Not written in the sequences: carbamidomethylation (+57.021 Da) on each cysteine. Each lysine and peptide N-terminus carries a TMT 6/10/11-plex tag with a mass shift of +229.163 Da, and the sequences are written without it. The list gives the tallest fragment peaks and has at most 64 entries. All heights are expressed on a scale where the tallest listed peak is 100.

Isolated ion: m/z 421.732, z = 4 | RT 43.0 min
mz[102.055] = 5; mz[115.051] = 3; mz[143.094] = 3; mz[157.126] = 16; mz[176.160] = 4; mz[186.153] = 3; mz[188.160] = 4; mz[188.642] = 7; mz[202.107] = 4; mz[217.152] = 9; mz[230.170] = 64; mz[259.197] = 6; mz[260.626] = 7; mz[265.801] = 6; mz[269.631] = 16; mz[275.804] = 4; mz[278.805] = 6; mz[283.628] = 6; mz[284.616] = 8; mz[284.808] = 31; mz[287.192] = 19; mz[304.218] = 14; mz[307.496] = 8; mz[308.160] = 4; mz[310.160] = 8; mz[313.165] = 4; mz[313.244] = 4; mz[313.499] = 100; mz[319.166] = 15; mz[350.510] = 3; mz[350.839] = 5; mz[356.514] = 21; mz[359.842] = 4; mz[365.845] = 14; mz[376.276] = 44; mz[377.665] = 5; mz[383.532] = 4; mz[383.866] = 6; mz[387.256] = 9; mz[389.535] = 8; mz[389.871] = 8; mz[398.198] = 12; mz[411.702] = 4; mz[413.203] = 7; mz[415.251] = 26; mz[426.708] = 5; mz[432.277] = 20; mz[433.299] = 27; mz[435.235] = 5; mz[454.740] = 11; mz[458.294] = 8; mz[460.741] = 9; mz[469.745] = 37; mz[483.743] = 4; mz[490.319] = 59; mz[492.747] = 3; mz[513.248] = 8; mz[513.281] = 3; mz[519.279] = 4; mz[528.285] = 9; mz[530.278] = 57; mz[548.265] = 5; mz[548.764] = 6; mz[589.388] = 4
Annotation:
  376.276 y1 +K
  188.642 y1^2
  433.299 y2 +G
  217.152 y2^2
  490.319 y3 +G
  589.388 y4 +V
  435.235 y6^2 +LE[+37.9469]
  528.285 y8^2 +SV
  287.192 b1 +G
  415.251 b2 +Q
  530.278 b3 +D
  519.279 y8-H2O^2
  513.248 b3-NH3
  259.197 a1
  387.256 a2
  230.170 tag ion
Call: GQDVSVLEVGGK with a calcium ion in place of two protons (+37.947 Da); the site is not settled
Certainty: 90%
From protein: Myomesin 2 (Myom2, Q14BI5)
Protein's organism: Mus musculus
Observed mass: 1682.899 Da

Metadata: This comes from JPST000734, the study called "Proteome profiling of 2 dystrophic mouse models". The sample derives from Mus musculus. Digestion of the proteins employed trypsin. Spectra from Q Exactive, fragmentation method HCD.